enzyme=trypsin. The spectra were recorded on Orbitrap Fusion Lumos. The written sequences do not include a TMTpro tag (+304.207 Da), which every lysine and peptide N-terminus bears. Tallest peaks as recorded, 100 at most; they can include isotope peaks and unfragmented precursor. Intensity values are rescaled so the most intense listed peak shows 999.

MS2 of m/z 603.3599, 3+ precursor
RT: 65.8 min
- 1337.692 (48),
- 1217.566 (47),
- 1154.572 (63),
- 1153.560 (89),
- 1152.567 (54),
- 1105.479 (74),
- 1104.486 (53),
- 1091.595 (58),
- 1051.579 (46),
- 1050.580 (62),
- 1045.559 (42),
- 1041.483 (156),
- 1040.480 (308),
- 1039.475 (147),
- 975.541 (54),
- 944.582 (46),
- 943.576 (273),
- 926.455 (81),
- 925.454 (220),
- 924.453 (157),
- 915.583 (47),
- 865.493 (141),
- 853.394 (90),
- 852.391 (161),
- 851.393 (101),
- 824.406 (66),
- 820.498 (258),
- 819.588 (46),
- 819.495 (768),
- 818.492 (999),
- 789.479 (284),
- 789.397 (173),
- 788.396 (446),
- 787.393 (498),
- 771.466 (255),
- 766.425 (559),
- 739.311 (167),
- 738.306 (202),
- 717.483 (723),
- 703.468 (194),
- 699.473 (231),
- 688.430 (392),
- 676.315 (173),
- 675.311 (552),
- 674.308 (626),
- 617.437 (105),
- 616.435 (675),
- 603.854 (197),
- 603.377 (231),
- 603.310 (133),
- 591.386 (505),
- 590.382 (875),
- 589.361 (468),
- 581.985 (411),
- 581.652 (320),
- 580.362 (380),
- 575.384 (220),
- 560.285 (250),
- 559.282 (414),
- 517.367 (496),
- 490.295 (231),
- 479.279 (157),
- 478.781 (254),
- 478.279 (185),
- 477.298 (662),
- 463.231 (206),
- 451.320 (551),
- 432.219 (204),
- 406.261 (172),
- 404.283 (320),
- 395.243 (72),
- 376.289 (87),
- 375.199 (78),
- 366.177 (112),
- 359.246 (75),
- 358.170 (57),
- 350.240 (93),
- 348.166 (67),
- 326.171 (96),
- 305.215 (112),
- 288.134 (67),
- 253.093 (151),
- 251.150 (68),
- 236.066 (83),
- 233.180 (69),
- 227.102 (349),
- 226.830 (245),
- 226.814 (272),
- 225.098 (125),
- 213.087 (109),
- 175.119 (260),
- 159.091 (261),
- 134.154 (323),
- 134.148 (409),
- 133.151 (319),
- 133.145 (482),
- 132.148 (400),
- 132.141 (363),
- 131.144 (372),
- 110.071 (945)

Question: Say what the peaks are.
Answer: 131.144: reporter ion | 132.141: reporter ion | 132.148: reporter ion | 133.145: reporter ion | 133.151: reporter ion | 134.148: reporter ion | 134.154: reporter ion | 305.215: cleaved tag | 326.171: PEV internal | 376.289: a1 | 404.283: b1 | 451.320: y1 | 517.367: b2 | 580.362: y2 | 616.435: b3 | 617.437: b3 13C | 699.473: b4-H2O | 717.483: b4 | 766.425: y4 | 865.493: y5 | 915.583: a6 | 943.576: b6 | 944.582: b6 13C | 1091.595: y7

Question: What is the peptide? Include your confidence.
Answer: VIVTPEVGEQ(deam)K
ID confidence: almost certain
Other possibilities: none found

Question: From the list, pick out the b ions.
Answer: b1, b2, b3, b4 and b6.

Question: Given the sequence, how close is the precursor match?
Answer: The calculated value is m/z 603.3602, and the resulting error is -0.5 ppm.

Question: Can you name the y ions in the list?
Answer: y1, y2, y4, y5 and y7.

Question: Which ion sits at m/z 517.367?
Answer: Ion b2 is the peak at m/z 517.367: the first 2 residues (VI), charge 1+.